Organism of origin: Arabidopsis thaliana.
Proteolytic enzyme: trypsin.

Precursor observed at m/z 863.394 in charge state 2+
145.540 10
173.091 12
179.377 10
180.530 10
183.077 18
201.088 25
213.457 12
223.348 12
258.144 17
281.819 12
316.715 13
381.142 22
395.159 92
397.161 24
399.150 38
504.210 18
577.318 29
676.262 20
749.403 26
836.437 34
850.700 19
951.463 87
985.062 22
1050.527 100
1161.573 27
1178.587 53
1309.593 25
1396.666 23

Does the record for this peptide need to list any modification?
No, there is none to report.

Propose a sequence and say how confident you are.
EAESMQVDSTATTVEK
Confidence in the match: 99%
Not ruled out: none in contention

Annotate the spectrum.
y5 (577.318); y7 (749.403); y8 (836.437); y9 (951.463); y10 (1050.527); y11 (1178.587); y13 (1396.666); b2 (201.088); b6 (676.262); y2-H2O (258.144); y11-NH3 (1161.573); b2-H2O (183.077); b4-H2O (399.150); a2 (173.091)

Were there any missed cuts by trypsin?
Zero.

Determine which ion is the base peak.
That peak, m/z 1050.527, is y10: the last 10 residues (VDSTATTVEK), charge 1+.

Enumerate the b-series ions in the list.
b2 and b6.

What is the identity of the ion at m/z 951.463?
m/z 951.463 is due to y9, that is, the last 9 residues (DSTATTVEK), charge 1+.